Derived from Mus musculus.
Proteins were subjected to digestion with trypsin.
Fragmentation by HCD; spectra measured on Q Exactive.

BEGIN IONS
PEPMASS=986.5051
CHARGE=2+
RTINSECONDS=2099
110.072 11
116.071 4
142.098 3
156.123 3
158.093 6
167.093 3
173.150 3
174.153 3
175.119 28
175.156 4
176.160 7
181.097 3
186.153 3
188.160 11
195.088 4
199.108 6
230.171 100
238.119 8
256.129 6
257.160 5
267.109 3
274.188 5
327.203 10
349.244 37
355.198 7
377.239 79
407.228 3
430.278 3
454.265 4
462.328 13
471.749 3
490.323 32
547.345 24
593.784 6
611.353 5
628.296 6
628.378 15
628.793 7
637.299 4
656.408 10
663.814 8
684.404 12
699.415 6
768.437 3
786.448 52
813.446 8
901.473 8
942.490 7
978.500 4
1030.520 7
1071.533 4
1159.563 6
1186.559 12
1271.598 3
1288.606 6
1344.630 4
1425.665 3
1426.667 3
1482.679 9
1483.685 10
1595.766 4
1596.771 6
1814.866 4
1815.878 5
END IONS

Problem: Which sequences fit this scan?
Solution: (+229.16)-FIGHEEEDSAPTGVVR (confidence 0.99)

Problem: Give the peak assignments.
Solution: 110.072 -> imm. H; 158.093 -> y1-NH3; 167.093 -> internal GH-CO; 175.119 -> y1; 181.097 -> internal PT-H2O; 195.088 -> internal GH; 199.108 -> internal PT; 230.171 -> whole tag; 238.119 -> internal SAP-H2O; 256.129 -> internal SAP; 257.160 -> y2-NH3; 267.109 -> internal HE; 274.188 -> y2; 349.244 -> a1; 355.198 -> internal PTGV; 377.239 -> b1; 430.278 -> y4; 454.265 -> internal PTGVV; 462.328 -> a2; 490.323 -> b2; 547.345 -> b3; 593.784 -> b8 2+; 611.353 -> y6-NH3; 628.296 -> b9-H2O 2+; 628.378 -> y6; 628.793 -> b9-H2O 2+ iso1; 637.299 -> b9 2+; 656.408 -> a4; 663.814 -> b10-H2O 2+; 684.404 -> b4; 699.415 -> y7; 768.437 -> y8-H2O; 786.448 -> y8; 813.446 -> b5; 901.473 -> y9; 942.490 -> b6; 1030.520 -> y10; 1071.533 -> b7; 1159.563 -> y11; 1186.559 -> b8; 1288.606 -> y12; 1344.630 -> b10; 1425.665 -> y13; 1426.667 -> y13 iso1; 1482.679 -> y14; 1483.685 -> y14 iso1; 1595.766 -> y15; 1596.771 -> y15 iso1

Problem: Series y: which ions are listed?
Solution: y1, y2, y4, y6, y7, y8, y9, y10, y11, y12, y13, y14 and y15.

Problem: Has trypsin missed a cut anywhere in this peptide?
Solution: None were missed.